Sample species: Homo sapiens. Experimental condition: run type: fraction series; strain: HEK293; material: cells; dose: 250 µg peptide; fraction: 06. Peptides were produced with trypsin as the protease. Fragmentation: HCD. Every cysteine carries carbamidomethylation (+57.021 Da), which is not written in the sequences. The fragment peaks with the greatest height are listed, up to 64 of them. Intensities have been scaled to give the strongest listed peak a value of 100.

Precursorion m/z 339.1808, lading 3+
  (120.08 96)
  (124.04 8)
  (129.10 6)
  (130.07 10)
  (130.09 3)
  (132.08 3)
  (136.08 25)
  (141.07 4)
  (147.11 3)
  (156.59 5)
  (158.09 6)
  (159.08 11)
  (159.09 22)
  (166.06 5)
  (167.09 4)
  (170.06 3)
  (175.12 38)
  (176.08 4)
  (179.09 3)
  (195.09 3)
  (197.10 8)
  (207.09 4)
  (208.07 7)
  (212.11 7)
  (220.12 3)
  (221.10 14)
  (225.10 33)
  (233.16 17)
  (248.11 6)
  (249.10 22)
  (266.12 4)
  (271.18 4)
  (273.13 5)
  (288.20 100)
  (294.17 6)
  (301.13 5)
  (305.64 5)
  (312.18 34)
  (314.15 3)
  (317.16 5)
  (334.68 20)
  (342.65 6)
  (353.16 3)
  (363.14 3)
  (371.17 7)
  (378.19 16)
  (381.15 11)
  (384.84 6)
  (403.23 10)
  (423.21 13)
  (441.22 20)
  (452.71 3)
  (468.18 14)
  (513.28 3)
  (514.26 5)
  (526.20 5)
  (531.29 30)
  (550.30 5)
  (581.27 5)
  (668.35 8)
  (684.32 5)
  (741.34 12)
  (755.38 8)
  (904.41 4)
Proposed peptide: FISHQDIR (confident)
Precursor error: -4.0 ppm | Backbone bonds with an ion: 6 of 7 | Protein match: TNF receptor-associated factor 4 (TRAF4, Q9BUZ4) | Position in protein: 439-446 | Organism: Homo sapiens | Measured neutral mass: 1014.521 Da
What each peak is:
175.12	y1
288.20	y2
403.23	y3
531.29	y4
668.35	y5
334.68	y5++
755.38	y6
378.19	y6++
158.09	y1-NH3
271.18	y2-NH3
513.28	y4-H2O
514.26	y4-NH3
233.16	a2
197.10	int(SH-CO)
207.09	int(SH-H2O)
225.10	int(SH)
266.12	int(HQ)
353.16	int(SHQ)
381.15	int(HQD)
468.18	int(SHQD)
120.08	Imm-F